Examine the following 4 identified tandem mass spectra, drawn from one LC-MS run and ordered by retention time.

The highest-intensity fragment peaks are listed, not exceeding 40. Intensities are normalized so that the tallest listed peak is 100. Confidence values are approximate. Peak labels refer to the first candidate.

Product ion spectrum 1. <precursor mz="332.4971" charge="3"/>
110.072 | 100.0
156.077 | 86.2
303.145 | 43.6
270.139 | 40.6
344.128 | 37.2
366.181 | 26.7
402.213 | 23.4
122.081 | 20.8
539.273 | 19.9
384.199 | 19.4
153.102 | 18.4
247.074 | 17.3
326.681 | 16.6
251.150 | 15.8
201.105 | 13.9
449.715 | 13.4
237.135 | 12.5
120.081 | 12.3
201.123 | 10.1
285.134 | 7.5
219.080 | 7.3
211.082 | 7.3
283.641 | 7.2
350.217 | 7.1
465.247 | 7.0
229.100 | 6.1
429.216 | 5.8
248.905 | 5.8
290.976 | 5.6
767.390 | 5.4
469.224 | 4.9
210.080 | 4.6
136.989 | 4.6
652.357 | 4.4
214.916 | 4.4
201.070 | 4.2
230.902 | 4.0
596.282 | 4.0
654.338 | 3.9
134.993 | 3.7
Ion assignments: [(110.07, "Imm-H"), (120.08, "Imm-F"), (156.08, "y1"), (201.11, "a2"), (219.08, "int. MD-CO"), (229.10, "b2"), (237.14, "int. HV"), (247.07, "int. MD"), (251.15, "int. LH"), (270.14, "y4^2"), (285.13, "y2-H2O"), (303.15, "y2"), (326.68, "y5^2"), (344.13, "b3"), (350.22, "int. LHV"), (384.20, "y6^2"), (402.21, "y3"), (449.72, "y7^2"), (465.25, "int. DLHV"), (539.27, "y4"), (652.36, "y5"), (767.39, "y6")]
Candidate peptides:
1) PMDLHVFH [very high]
Modified residues: none
Monoisotopic mass: 994.4695 Da
Error: -0.0 ppm
Protein: Prolow-density lipoprotein receptor-related protein 1 (LRP1, Q07954)
Residues the ladder does not order: none

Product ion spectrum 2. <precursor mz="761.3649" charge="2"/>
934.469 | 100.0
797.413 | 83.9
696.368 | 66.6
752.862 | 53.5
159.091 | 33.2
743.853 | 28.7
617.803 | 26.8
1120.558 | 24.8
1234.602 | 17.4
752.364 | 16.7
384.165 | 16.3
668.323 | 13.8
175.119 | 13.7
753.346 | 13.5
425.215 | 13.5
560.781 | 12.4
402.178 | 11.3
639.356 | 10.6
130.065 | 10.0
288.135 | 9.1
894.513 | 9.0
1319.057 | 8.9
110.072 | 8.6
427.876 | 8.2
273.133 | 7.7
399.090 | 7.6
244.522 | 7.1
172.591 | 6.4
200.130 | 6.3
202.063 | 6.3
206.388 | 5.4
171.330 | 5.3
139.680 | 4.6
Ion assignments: [(110.07, "Imm-H"), (159.09, "Imm-W"), (175.12, "y1"), (288.14, "b2"), (384.17, "b3-H2O"), (402.18, "b3"), (425.22, "y3"), (560.78, "y9^2"), (617.80, "y10^2"), (639.36, "y5"), (668.32, "y11^2"), (696.37, "y6"), (752.36, "prec-H2O^2"), (752.86, "prec-NH3^2"), (797.41, "y7"), (934.47, "y8"), (1120.56, "y9"), (1234.60, "y10")]
Candidate peptides:
1) WTNWHTGTISYR [very high]
Modified residues: none
Monoisotopic mass: 1520.7161 Da
Error: -0.5 ppm
Protein: Prolow-density lipoprotein receptor-related protein 1 (LRP1, Q07954)
Residues the ladder does not order: T8-I9, S10-Y11

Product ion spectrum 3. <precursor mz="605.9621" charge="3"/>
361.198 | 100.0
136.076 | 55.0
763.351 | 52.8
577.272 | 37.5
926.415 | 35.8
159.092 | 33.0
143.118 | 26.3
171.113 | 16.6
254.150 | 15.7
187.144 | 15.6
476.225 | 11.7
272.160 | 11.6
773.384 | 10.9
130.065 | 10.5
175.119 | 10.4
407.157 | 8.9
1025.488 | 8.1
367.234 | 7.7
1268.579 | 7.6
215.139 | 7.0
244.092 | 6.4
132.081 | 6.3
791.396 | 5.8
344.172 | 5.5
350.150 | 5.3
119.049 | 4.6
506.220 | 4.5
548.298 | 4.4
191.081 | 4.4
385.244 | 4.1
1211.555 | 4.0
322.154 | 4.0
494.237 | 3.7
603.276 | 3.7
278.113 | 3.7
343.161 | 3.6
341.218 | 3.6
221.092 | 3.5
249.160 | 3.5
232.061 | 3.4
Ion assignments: [(136.08, "Imm-Y"), (143.12, "a2"), (159.09, "Imm-W"), (171.11, "b2"), (175.12, "y1"), (187.14, "int. TL-CO"), (215.14, "int. TL"), (221.09, "int. YG"), (244.09, "int. GGE"), (254.15, "b3-H2O"), (272.16, "b3"), (278.11, "int. YGG"), (322.15, "int. YW-CO"), (343.16, "int. GGEV"), (344.17, "y2-NH3"), (350.15, "int. YW"), (361.20, "y2"), (367.23, "b4-H2O"), (385.24, "b4"), (407.16, "int. YGGE"), (476.23, "y3"), (577.27, "y4"), (763.35, "y5"), (773.38, "b8-H2O"), (791.40, "b8"), (926.42, "y6"), (1025.49, "y7"), (1211.56, "y9"), (1268.58, "y10")]
Candidate peptides:
1) AVTLYGGEVYWTDWR [very high]
Modified residues: none
Monoisotopic mass: 1814.8628 Da
Error: +0.9 ppm
Protein: Prolow-density lipoprotein receptor-related protein 1 (LRP1, Q07954)
Residues the ladder does not order: A1-V2, G7-E8

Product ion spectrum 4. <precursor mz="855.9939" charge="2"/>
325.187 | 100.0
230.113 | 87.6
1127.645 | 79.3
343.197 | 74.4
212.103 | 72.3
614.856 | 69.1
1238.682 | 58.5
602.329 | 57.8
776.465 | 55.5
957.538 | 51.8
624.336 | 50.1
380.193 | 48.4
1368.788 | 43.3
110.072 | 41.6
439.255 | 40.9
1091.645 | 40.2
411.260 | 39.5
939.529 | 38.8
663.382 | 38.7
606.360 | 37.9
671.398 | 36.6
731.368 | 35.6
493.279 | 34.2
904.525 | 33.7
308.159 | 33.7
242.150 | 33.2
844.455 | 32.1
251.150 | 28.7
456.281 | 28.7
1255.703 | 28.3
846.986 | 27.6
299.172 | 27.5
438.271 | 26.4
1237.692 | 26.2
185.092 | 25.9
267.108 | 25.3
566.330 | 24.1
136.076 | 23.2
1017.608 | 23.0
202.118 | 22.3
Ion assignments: [(110.07, "Imm-H"), (136.08, "Imm-Y"), (202.12, "a2"), (212.10, "b2-H2O"), (230.11, "b2"), (242.15, "int. IQ"), (251.15, "int. HL"), (267.11, "int. EH"), (299.17, "int. IQG"), (325.19, "b3-H2O"), (343.20, "b3"), (380.19, "int. IEH"), (438.27, "b4-H2O"), (439.26, "b4-NH3"), (456.28, "b4"), (493.28, "int. LIEH"), (566.33, "b5-H2O"), (602.33, "y5"), (614.86, "b11-H2O^2"), (624.34, "b6-NH3"), (671.40, "b12-H2O^2"), (731.37, "y6"), (844.46, "y7"), (846.99, "prec-H2O^2"), (939.53, "y8-H2O"), (957.54, "y8"), (1091.65, "b10-H2O"), (1127.65, "y10"), (1237.69, "y11-H2O"), (1238.68, "y11-NH3"), (1255.70, "y11"), (1368.79, "y12")]
Candidate peptides:
1) QTIIQGILIEHLYGL [very high]
Modified residues: none
Monoisotopic mass: 1709.9716 Da
Error: +1.0 ppm
Protein: Prolow-density lipoprotein receptor-related protein 1 (LRP1, Q07954)
Residues the ladder does not order: Q1-T2, G6-I7, H11-L15

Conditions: The biological source of the sample is Homo sapiens. Acquired with HCD fragmentation.